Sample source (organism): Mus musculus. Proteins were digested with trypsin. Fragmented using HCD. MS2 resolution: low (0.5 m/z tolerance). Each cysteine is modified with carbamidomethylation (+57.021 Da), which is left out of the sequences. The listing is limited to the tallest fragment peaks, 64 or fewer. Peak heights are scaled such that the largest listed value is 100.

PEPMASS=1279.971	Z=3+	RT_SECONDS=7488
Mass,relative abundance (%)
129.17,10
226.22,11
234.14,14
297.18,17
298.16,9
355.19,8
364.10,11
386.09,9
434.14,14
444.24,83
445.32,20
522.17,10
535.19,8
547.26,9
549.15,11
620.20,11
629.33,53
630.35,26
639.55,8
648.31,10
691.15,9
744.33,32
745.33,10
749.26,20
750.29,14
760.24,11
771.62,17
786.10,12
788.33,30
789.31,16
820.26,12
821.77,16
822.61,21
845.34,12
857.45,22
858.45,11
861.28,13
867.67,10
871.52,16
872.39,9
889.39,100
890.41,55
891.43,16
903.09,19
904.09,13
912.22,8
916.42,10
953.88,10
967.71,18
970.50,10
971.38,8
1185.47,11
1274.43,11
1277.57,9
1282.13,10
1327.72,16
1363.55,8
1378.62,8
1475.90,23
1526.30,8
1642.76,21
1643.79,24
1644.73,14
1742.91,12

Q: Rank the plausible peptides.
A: KILCCITPQAPQCYAEYVTYTGSYLLDGKPLSK (near certain, 99%)

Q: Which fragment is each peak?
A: [(234.14, "y2"), (355.19, "b3"), (444.24, "y4"), (629.33, "y6"), (630.35, "y6 M+1"), (639.55, "y12^2+"), (744.33, "y7"), (745.33, "y7 M+1"), (771.62, "y14^2+"), (786.10, "b13^2+"), (788.33, "b6"), (789.31, "b6 M+1"), (857.45, "y8"), (858.45, "y8 M+1"), (871.52, "y16^2+"), (889.39, "b7"), (890.41, "b7 M+1"), (967.71, "b16^2+"), (970.50, "y9"), (1185.47, "b10"), (1277.57, "y12"), (1378.62, "y13"), (1642.76, "y15"), (1643.79, "y15 M+1")]

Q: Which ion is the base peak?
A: Ion: b7. m/z: 889.39. Corresponds to the first 7 residues (KILCCIT), charge 1+.

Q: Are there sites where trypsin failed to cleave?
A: Missed cleavage count: 1; located after K1.